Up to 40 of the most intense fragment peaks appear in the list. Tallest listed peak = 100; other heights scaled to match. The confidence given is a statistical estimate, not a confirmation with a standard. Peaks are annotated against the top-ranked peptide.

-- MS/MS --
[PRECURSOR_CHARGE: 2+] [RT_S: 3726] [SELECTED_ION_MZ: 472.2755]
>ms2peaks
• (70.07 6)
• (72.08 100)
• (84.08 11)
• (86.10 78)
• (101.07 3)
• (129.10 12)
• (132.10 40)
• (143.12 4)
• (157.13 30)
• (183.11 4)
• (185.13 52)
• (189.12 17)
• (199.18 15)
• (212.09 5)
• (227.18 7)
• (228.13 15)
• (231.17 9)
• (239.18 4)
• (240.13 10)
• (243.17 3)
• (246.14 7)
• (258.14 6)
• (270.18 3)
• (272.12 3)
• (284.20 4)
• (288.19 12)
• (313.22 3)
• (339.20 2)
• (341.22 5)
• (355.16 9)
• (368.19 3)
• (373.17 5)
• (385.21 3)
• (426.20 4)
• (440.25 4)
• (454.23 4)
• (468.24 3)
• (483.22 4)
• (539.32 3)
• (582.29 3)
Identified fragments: y1 +L at 132.10; y2 +V at 231.17; b2 +EK at 258.14; b3 +D at 373.17; y3-H2O at 284.20; y4-H2O at 341.22; b2-H2O at 240.13; b3-H2O at 355.16; b4-H2O at 468.24; VGA internal at 228.13; IVG internal at 270.18; DIVG internal at 385.21; imm V at 72.08; imm K-NH3 at 84.08; imm L/I at 86.10
Best match: EKDIVGAVL (95%)
Modifications: none | Calculated monoisotopic mass: 942.5386 Da | Precursor mass error: -2.3 ppm | Protein: Alcohol dehydrogenase 1 (ADH1, P00330) | Protein positions: 225-233 | Observed mass: 942.536 Da | Order not shown by the fragments: E1-K2, I4-A7

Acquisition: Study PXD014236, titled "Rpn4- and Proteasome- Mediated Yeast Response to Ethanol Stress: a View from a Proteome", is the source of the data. The biological material was derived from Saccharomyces cerevisiae. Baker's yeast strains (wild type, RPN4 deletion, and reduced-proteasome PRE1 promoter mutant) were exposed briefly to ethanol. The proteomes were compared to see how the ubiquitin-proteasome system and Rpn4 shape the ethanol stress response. The sample: medium: YPD. Proteins were cut into peptides with trypsin. Source instrument: Q Exactive HF.